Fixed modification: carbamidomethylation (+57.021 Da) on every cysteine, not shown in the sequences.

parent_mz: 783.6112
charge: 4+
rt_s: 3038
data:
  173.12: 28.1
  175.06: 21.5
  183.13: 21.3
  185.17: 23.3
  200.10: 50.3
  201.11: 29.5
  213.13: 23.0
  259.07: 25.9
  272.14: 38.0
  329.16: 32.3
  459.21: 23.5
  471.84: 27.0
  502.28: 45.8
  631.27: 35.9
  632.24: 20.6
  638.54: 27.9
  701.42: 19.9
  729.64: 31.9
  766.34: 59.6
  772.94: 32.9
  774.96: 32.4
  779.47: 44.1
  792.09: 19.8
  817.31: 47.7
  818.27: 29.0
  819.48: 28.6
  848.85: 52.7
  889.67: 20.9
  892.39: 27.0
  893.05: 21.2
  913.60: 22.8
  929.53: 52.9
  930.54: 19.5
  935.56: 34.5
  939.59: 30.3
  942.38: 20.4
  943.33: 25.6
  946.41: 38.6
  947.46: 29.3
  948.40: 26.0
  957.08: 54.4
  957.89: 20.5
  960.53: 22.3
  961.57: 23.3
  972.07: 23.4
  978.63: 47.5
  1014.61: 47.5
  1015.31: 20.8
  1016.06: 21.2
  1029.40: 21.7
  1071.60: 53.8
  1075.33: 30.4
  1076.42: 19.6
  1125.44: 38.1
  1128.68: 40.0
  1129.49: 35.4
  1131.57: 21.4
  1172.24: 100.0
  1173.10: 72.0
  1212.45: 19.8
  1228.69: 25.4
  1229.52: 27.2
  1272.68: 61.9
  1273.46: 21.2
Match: AKEEMSLSDLN[+0.9840]SQDRVDHEEWEMVPR, probability 70%; else AKEEMSLSDLNSQ[+0.9840]DRVDHEEWEMVPR, probability 15%
Protein match: Starch-binding domain-containing protein 1 (STBD1, O95210); Protein positions: 183-208; Neutral mass: 3130.416 Da
What each peak is (first sequence):
m/z 175.06: y1
m/z 272.14: y2
m/z 502.28: y4
m/z 631.27: y5
m/z 817.31: y6
m/z 946.41: y7
m/z 1075.33: y8
m/z 1212.45: y9
m/z 792.09: y12(2+)
m/z 913.60: y14(2+)
m/z 957.08: y15(2+)
m/z 638.54: y15(3+)
m/z 1014.61: y16(2+)
m/z 1128.68: y18(2+)
m/z 1172.24: y19(2+)
m/z 1228.69: y20(2+)
m/z 892.39: y22(3+)
m/z 200.10: b2
m/z 329.16: b3
m/z 960.53: b17(2+)
m/z 1029.40: b18(2+)
m/z 729.64: b19(3+)
m/z 183.13: b2-NH3
m/z 779.47: prec-H2O(4+)
m/z 818.27: y6 13C
m/z 947.46: y7 13C
m/z 1076.42: y8 13C

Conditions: Taxonomy: Homo sapiens. Sample conditions: material: skeletal muscle biopsy; clinical group: healthy (no neuromuscular disorder); extract: whole tissue protein lysate, tryptic digest. Enzyme: trypsin. Fragmentation by HCD; spectra measured on Orbitrap Fusion Lumos. MS2 resolution: low (0.5 m/z tolerance).